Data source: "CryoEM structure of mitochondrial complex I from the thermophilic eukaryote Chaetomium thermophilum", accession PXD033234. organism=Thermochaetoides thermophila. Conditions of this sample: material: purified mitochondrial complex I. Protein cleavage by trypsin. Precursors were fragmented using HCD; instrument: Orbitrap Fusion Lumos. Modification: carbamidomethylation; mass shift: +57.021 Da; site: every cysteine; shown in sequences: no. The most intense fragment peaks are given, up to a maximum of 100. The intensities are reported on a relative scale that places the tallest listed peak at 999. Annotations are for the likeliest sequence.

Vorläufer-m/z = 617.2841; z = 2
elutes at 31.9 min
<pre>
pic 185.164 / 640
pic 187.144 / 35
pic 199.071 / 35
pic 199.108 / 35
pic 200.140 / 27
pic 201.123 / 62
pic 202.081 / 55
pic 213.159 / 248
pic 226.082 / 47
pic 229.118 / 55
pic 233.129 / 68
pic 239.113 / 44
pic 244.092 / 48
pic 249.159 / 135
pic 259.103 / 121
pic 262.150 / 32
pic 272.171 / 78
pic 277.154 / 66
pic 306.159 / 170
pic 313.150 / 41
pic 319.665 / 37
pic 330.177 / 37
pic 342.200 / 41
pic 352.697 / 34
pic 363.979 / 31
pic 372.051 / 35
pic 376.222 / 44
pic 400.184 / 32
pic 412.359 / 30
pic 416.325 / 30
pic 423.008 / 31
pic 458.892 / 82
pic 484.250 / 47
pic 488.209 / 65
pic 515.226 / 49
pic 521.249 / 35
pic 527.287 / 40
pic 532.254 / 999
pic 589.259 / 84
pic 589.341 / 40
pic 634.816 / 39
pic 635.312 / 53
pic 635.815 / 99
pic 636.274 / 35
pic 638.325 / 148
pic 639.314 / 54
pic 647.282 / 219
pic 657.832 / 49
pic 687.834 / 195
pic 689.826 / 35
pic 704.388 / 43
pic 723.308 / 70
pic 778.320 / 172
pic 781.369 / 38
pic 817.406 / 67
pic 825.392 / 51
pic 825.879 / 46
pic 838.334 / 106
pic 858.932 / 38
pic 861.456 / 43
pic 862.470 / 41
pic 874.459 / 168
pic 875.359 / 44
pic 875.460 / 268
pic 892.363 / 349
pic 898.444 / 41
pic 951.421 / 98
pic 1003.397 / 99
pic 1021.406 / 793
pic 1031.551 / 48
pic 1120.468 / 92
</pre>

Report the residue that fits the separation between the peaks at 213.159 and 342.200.
gap=129.041; residue=glutamate (E); residue mass=129.043

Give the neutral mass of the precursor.
It is 1232.554 Da, since (m/z − 1.00728) × 2 gives that value.

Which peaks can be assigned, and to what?
306.159 (y2+ +MR); 532.254 (y4+ +PE); 647.282 (y5+ +D); 778.320 (y6+ +M); 892.363 (y7+ +N); 1021.406 (y8+ +E); 1120.468 (y9+ +V); 213.159 (b2+ +LV); 342.200 (b3+ +E); 515.226 (y4-NH3+); 1003.397 (y8-H2O+); 185.164 (a2+); 201.123 (int VE-CO); 226.082 (int EN-H2O); 229.118 (int VE); 244.092 (int EN)

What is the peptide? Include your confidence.
LVENMDPEMR, 99%

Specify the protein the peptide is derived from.
ER membrane protein complex subunit 7 beta-sandwich domain-containing protein (CTHT_0008590, G0S035, Chaetomium thermophilum), residues 194 to 203.